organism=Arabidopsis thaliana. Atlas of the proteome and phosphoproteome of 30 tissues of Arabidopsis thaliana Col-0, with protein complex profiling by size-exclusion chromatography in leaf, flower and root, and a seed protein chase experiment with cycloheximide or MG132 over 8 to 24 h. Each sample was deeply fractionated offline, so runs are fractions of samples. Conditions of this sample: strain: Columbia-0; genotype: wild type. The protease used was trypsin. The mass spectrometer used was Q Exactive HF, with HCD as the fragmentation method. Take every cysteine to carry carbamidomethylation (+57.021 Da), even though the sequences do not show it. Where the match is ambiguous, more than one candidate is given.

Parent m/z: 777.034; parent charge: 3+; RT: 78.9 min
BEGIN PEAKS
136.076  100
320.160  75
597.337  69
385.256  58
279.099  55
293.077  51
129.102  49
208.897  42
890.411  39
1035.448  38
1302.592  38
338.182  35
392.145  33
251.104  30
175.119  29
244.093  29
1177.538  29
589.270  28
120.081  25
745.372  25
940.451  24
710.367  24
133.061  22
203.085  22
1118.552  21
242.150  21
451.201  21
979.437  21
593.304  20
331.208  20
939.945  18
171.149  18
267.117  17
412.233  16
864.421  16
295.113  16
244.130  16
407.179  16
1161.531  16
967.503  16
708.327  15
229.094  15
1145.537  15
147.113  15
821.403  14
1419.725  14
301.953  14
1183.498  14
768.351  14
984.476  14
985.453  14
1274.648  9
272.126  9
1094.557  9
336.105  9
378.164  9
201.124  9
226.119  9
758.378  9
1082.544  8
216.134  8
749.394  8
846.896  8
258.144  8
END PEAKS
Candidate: GVYMVSFDKPGYGESDPDPIR
Chance of being right: 0.90
Alternative assignments: nothing close
Modified residues: none; Chemical formula: C104H153N25O34S; Calculated mass: 2328.0732 Da; Share of listed intensity explained: 37%; Neutral mass: 2328.080 Da
Annotation: 120.08 F immonium, 129.10 a_2, 136.08 Y immonium, 175.12 y_1, 320.16 b_3, 385.26 y_3, 451.20 b_4, 597.34 y_5, 846.90 y_15(2+), 890.41 y_16(2+), 939.95 y_17(2+), 940.45 y_17(2+)+i, 985.45 y_9, 1302.59 y_12
Likely interfering peptide: AAEADLYLAM[+15.9949]IDDK (2+), giving 147.11 y_1, 272.13 b_3, 708.33 y_6, 821.40 y_7, 984.48 y_8